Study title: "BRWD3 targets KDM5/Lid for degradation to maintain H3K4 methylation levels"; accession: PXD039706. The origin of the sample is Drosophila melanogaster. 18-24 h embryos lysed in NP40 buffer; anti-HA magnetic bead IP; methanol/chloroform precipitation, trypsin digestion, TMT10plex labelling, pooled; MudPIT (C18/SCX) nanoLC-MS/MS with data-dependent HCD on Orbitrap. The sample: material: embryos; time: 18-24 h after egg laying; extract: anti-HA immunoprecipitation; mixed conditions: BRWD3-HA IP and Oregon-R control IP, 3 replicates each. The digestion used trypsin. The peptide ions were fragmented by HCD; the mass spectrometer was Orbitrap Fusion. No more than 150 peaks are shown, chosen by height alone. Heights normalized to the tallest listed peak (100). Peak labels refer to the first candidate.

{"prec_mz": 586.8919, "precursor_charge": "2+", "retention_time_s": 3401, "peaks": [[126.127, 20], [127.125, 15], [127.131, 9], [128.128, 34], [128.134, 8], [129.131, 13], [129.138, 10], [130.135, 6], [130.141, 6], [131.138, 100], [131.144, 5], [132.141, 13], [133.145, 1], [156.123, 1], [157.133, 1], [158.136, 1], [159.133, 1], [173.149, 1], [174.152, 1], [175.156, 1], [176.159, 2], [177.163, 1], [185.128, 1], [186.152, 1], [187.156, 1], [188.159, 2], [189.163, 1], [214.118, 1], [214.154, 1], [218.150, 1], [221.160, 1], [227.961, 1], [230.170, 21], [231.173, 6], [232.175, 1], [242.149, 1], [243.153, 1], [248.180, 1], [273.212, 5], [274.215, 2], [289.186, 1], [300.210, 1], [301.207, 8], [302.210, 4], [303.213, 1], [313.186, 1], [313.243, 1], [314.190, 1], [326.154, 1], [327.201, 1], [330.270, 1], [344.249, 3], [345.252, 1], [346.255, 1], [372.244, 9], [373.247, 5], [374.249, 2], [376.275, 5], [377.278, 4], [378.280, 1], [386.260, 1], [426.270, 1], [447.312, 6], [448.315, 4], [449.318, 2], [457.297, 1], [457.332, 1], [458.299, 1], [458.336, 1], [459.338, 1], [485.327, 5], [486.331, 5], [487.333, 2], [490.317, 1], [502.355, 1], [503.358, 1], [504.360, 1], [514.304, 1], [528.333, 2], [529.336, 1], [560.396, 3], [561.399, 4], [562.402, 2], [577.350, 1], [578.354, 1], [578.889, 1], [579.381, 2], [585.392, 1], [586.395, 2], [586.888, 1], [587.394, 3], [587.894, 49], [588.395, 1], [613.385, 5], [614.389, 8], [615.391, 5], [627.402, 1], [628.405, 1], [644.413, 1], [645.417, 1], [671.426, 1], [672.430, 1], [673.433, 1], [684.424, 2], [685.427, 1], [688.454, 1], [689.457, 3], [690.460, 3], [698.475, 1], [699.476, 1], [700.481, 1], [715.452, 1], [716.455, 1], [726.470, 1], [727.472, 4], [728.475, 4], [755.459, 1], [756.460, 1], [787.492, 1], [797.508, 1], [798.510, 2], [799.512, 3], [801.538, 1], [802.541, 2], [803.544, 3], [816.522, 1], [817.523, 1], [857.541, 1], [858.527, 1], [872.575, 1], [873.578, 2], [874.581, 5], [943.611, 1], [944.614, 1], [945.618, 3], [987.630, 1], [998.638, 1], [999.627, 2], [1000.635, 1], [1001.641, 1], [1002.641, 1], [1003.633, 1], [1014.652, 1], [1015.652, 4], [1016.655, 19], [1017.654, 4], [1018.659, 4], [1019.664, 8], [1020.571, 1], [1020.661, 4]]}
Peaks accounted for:
* 376.275 = y1 +K(tmt)
* 447.312 = y2 +A
* 560.396 = y3 +L
* 688.454 = y4 +Q
* 801.538 = y5 +L
* 872.575 = y6 +A
* 301.207 = b1 +(tmt)-A
* 372.244 = b2 +A
* 485.327 = b3 +L
* 613.385 = b4 +Q
* 726.470 = b5 +L
* 797.508 = b6 +A
* 671.426 = y4-NH3
* 273.212 = a1
* 344.249 = a2
* 457.332 = a3
* 585.392 = a4
* 698.475 = a5
* 586.888 = prec 2+
* 313.186 = int. ALQ
* 426.270 = int. ALQL
* 230.170 = intact tag
* 126.127 = tag reporter
* 127.125 = tag reporter
* 127.131 = tag reporter
* 128.128 = tag reporter
* 128.134 = tag reporter
* 129.131 = tag reporter
* 129.138 = tag reporter
* 130.135 = tag reporter
* 130.141 = tag reporter
* 131.138 = tag reporter
* 131.144 = tag reporter
* 132.141 = tag reporter iso1
* 133.145 = tag reporter iso2
* 231.173 = intact tag iso1
* 232.175 = intact tag iso2
* 274.215 = a1 iso1
* 302.210 = b1 iso1
* 303.213 = b1 iso2
* 345.252 = a2 iso1
* 346.255 = a2 iso2
Putative IDs:
1) (tmt)-AALQLAK(tmt) (very high, 99%)
Mods: a TMT 6/10/11-plex tag on the N-terminus and a TMT 6/10/11-plex tag on K7
Molecular formula: C48[13C]8H99N11[15N]2O13
Monoisotopic mass: 1171.7694 Da
Observed mass: 1171.769 Da
Order taken from the database: none